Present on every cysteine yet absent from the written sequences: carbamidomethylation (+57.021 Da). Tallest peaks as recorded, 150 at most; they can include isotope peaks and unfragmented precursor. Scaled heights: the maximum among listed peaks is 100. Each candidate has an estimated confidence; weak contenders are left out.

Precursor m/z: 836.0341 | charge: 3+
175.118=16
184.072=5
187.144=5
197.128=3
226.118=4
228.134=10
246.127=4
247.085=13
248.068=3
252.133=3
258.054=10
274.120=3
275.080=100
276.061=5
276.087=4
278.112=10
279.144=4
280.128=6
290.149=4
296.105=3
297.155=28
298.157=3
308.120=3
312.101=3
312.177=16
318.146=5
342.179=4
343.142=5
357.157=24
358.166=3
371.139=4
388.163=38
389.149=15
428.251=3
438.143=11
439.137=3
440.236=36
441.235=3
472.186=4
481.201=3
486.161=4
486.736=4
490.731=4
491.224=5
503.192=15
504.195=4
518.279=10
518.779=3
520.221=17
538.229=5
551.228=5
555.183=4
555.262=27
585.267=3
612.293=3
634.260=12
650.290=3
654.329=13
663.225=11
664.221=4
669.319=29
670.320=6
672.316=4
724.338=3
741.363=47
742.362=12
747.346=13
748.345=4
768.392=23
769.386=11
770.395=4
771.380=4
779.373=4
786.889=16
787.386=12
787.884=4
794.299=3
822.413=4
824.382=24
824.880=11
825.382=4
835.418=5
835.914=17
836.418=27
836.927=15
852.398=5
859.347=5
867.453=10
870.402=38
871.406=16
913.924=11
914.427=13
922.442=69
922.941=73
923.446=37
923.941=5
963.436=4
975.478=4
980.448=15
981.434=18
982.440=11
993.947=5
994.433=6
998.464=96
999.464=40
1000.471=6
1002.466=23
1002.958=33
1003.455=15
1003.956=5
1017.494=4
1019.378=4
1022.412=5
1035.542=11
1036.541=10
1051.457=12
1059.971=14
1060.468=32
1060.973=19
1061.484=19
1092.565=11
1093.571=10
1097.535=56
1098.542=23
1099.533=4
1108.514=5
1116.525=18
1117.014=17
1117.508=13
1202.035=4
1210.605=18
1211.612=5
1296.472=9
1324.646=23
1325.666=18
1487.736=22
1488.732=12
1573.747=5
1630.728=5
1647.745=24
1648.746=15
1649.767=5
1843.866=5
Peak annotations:
175.118  y1 +R
312.177  y2 +H
440.236  y3 +Q
555.262  y4 +D
654.329  y5 +V
741.363  y6 +S
870.402  y7 +E
998.464  y8 +Q
1097.535  y9 +V
1210.605  y10 +L
1324.646  y11 +N
1487.736  y12 +Y
1647.745  y13 +C
824.382  y13++
1843.866  y15 +PV
922.442  y15++
1002.466  y16++ +C
1059.971  y17++ +D
1116.525  y18++ +I
275.080  b2 +NC
388.163  b3 +I
503.192  b4 +D
663.225  b5 +C
859.347  b7 +PV
1019.378  b8 +C
1296.472  b10 +YN
538.229  y4-NH3
724.338  y6-NH3
852.398  y7-H2O
980.448  y8-H2O
981.434  y8-NH3
490.731  y8-H2O++
491.224  y8-NH3++
1630.728  y13-NH3
913.924  y15-NH3++
993.947  y16-NH3++
1051.457  y17-NH3++
258.054  b2-NH3
371.139  b3-NH3
486.161  b4-NH3
247.085  a2
197.128  PV internal
228.134  NL internal
246.127  CI-CO internal
274.120  CI internal
278.112  YN internal
357.157  CPV internal
389.149  CID internal
438.143  CYN internal
472.186  DCPV internal
520.221  PVCY internal
551.228  CYNL internal
634.260  PVCYN internal
747.346  PVCYNL internal
276.087  b2 13C
504.195  b4 13C
742.362  y6 13C
748.345  PVCYNL internal 13C
824.880  y13++ 13C
825.382  y13++ 13C2
871.406  y7 13C
914.427  y15-NH3++ 13C
922.941  y15++ 13C
923.446  y15++ 13C2
923.941  y15++ 13C3
982.440  y8-NH3 13C
999.464  y8 13C
1000.471  y8 13C2
1060.468  y17++ 13C
1060.973  y17++ 13C2
1061.484  y17++ 13C3
1098.542  y9 13C
1211.612  y10 13C
1488.732  y12 13C
1648.746  y13 13C
Best match: NCIDCPVCYNLVQESVDQHR (confident, 99%)
Error: -1.2 ppm; Share of listed intensity explained: 72%; Backbone bonds with an ion: 17 of 19; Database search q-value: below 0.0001; Protein: Laminin EGF-like domain-containing protein (NEZAVI_LOCUS1048, A0A9P0GXG3); Protein's organism: Nezara viridula; Order not shown by the fragments: N1-C2, P6-V7

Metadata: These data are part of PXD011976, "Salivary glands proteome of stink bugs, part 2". The biological source of the sample is Nezara viridula. Salivary gland proteomes of two phytophagous stink bugs, the invasive brown marmorated stink bug and the native southern green stink bug, were characterised by LC-MS/MS to compare salivary protein functions relevant to plant-insect interactions. This part of the dataset holds the southern green stink bug sample. Experimental condition: material: salivary glands; sex and stage: mature female; extract: soluble protein extract, trypsin digest. Cleavage enzyme: trypsin. Spectra were acquired on Q Exactive Plus.